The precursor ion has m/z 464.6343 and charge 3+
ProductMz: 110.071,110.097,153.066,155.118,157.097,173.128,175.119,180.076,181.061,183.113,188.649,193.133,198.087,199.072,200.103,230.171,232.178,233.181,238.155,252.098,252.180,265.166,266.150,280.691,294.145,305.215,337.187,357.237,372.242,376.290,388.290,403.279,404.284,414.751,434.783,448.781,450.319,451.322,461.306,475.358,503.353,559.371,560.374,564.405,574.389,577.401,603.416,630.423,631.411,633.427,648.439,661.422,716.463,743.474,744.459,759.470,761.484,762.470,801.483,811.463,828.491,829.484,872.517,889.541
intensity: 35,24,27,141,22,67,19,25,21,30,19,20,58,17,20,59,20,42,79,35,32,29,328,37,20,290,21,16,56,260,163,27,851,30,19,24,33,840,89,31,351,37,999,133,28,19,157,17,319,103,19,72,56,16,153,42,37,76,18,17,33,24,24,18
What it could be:
  [TMTpro]-VVGAQS[Dehydrated]LK[TMTpro] (prob. 90%)
Modifications: a TMTpro tag on the N-terminus, dehydration on S6 and a TMTpro tag on K8; Mass error: +1.2 ppm; Matched intensity: 75%; Source protein: 6-phosphogluconate dehydrogenase, decarboxylating (PGD, P52209); Observed mass: 1390.881 Da
What each peak is: {"internal S[Dehydrated]L-CO": 155.118, "internal VG": 157.097, "internal QS[Dehydrated]-H2O": 180.076, "internal S[Dehydrated]L": 183.113, "internal QS[Dehydrated]": 198.087, "internal AQ": 200.103, "whole tag": 305.215, "y4-H2O++": 372.242, "a1+": 376.290, "b1+": 404.284, "y1+": 451.322, "a2+": 475.358, "b2+": 503.353, "b3+": 560.374, "y2+": 564.405, "a4+": 603.416, "b4+": 631.411, "y3+": 633.427, "y4-H2O+": 743.474, "y4-NH3+": 744.459, "b5+": 759.470, "y4+": 761.484, "b6-NH3+": 811.463, "b6+": 828.491, "y6-NH3+": 872.517, "y6+": 889.541}

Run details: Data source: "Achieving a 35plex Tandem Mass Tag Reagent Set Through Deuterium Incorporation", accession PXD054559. Source species: Homo sapiens. Protease for the digest: trypsin. Fragmentation used: HCD.